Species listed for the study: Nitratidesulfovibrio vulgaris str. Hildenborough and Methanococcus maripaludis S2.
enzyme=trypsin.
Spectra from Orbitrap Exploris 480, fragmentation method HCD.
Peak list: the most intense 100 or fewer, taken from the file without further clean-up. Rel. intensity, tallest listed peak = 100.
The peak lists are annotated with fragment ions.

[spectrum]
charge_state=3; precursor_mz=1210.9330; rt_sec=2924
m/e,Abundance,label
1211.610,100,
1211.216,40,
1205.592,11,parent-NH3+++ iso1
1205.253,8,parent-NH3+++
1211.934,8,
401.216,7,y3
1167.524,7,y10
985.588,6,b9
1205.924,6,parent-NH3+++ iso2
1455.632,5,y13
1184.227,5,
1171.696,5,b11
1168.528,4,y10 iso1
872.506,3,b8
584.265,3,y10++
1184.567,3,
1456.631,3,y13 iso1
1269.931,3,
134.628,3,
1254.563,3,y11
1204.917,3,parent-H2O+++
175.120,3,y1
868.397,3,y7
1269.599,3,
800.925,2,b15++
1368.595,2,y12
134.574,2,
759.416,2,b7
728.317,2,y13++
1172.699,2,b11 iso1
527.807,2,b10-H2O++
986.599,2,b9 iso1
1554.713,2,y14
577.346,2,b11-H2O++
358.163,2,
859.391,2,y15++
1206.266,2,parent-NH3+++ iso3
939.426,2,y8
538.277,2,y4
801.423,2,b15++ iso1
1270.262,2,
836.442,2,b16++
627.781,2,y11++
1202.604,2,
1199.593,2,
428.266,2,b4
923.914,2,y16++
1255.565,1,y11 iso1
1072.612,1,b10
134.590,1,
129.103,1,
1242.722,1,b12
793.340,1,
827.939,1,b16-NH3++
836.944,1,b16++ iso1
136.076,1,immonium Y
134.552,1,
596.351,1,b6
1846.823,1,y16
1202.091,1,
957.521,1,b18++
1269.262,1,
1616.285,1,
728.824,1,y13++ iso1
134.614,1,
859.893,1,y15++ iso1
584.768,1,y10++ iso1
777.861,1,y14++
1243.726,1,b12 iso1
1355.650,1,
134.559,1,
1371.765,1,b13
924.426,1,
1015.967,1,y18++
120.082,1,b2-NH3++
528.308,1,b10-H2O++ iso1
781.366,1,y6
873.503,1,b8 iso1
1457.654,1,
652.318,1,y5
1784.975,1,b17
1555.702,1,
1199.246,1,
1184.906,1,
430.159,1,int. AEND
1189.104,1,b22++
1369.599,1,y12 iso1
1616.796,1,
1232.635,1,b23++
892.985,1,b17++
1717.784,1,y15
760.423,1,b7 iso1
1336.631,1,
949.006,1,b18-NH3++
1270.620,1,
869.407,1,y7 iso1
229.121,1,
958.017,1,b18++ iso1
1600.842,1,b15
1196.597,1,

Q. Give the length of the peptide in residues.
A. 33 residues long.

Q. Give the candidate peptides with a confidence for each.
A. {"RVTAPAYLISVAENDAIEYVSNSPMASENHPER": "99%"}

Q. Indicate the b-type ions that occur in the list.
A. b4, b6, b7, b8, b9, b10, b11, b12, b13, b15, b16, b17, b18, b22 and b23.

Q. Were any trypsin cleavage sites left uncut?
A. Cleavage did not occur after R1; the total is 1.

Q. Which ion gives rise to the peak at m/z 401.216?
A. Ion: y3. m/z: 401.216. Corresponds to the last 3 residues (PER), charge 1+.

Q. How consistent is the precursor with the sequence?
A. Theoretical m/z = 1210.9213, thus error = +9.7 ppm.